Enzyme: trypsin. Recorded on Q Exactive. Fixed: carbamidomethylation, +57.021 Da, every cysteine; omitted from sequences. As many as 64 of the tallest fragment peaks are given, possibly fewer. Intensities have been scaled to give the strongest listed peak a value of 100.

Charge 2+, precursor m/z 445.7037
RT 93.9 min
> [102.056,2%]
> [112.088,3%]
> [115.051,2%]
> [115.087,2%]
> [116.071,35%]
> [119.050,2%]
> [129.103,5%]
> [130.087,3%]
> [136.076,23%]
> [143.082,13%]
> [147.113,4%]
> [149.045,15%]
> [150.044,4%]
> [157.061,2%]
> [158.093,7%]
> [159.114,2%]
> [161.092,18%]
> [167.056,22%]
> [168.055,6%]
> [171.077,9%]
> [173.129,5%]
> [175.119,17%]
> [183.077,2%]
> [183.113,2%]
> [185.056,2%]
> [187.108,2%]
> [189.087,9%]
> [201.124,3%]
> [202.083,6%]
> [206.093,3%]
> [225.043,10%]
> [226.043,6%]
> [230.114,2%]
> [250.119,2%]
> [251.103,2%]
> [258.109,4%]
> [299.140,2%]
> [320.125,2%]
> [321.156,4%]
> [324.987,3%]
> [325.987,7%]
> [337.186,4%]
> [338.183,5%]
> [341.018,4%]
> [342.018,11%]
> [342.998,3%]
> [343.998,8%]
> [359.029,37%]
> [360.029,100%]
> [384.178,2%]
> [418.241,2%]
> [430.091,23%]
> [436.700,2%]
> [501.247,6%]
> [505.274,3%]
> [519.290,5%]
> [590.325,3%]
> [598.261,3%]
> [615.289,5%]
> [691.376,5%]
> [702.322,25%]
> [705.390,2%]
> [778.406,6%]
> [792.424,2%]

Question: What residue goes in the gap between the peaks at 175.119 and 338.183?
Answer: For a gap of 163.064, the match is tyrosine (Y), with residue mass 163.063.

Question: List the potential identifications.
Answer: STSNYYR, almost certain, 99%

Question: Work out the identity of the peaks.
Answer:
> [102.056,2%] [none]
> [112.088,3%] [Imm-R-NH3]
> [115.051,2%] [none]
> [115.087,2%] [none]
> [116.071,35%] [none]
> [119.050,2%] [none]
> [129.103,5%] [none]
> [130.087,3%] [none]
> [136.076,23%] [Imm-Y]
> [143.082,13%] [none]
> [147.113,4%] [none]
> [149.045,15%] [none]
> [150.044,4%] [none]
> [157.061,2%] [none]
> [158.093,7%] [y1-NH3]
> [159.114,2%] [none]
> [161.092,18%] [a2]
> [167.056,22%] [none]
> [168.055,6%] [none]
> [171.077,9%] [b2-H2O]
> [173.129,5%] [none]
> [175.119,17%] [y1]
> [183.077,2%] [none]
> [183.113,2%] [none]
> [185.056,2%] [none]
> [187.108,2%] [none]
> [189.087,9%] [b2]
> [201.124,3%] [none]
> [202.083,6%] [none]
> [206.093,3%] [none]
> [225.043,10%] [none]
> [226.043,6%] [none]
> [230.114,2%] [none]
> [250.119,2%] [none]
> [251.103,2%] [none]
> [258.109,4%] [b3-H2O]
> [299.140,2%] [none]
> [320.125,2%] [none]
> [321.156,4%] [y2-NH3]
> [324.987,3%] [none]
> [325.987,7%] [none]
> [337.186,4%] [none]
> [338.183,5%] [y2]
> [341.018,4%] [none]
> [342.018,11%] [none]
> [342.998,3%] [none]
> [343.998,8%] [none]
> [359.029,37%] [none]
> [360.029,100%] [none]
> [384.178,2%] [none]
> [418.241,2%] [none]
> [430.091,23%] [none]
> [436.700,2%] [p-H2O^2+]
> [501.247,6%] [y3]
> [505.274,3%] [none]
> [519.290,5%] [none]
> [590.325,3%] [none]
> [598.261,3%] [y4-NH3]
> [615.289,5%] [y4]
> [691.376,5%] [none]
> [702.322,25%] [y5]
> [705.390,2%] [none]
> [778.406,6%] [none]
> [792.424,2%] [none]